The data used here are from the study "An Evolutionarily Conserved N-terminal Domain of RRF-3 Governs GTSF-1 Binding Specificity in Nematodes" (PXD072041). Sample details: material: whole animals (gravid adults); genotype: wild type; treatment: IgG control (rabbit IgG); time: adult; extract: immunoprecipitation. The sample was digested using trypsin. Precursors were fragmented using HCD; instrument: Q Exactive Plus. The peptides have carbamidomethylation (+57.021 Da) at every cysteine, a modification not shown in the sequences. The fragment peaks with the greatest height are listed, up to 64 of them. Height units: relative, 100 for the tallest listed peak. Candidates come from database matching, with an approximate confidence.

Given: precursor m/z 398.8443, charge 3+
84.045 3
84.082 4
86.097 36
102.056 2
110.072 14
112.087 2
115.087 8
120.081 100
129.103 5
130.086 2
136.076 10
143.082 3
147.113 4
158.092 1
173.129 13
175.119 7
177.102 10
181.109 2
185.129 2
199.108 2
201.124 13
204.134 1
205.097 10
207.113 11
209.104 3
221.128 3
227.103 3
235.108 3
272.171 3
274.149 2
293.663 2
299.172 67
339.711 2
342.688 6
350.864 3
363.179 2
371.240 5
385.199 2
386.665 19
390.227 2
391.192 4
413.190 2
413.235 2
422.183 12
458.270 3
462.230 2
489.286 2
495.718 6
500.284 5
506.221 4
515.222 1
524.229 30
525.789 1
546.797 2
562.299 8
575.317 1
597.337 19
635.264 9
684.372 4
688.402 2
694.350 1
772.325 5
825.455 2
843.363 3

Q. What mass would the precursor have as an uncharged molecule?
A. Multiplying (m/z − 1.00728) by 3 gives a neutral mass of 1193.511 Da.

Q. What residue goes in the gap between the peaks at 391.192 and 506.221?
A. The separation is 115.029, consistent with aspartate (D) at residue mass 115.027.

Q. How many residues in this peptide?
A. A total of 10 residues.

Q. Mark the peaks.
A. {"175.119": "y1 +R", "391.192": "y3 +SE", "506.221": "y4 +D", "635.264": "y5 +E", "772.325": "y6 +H", "386.665": "y6++", "843.363": "y7 +A", "422.183": "y7++", "495.718": "y8++ +F", "524.229": "y9++ +G", "205.097": "b2 +FG", "158.092": "y1-NH3", "515.222": "y9-H2O++", "177.102": "a2", "181.109": "AH-CO internal", "209.104": "AH internal", "413.190": "GFAH internal", "84.045": "E-H2O immonium", "102.056": "E immonium", "110.072": "H immonium", "112.087": "R-NH3 immonium", "120.081": "F immonium"}

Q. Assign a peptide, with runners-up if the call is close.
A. FGFAHEDSER - 0.99

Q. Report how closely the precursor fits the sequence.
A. We calculate m/z 398.8440, so the error is +0.8 ppm.

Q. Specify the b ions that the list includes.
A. b2.

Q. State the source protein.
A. Ina-1 (WBGene00092039, A0A2A6BQ80, Pristionchus pacificus), residues 303 to 312.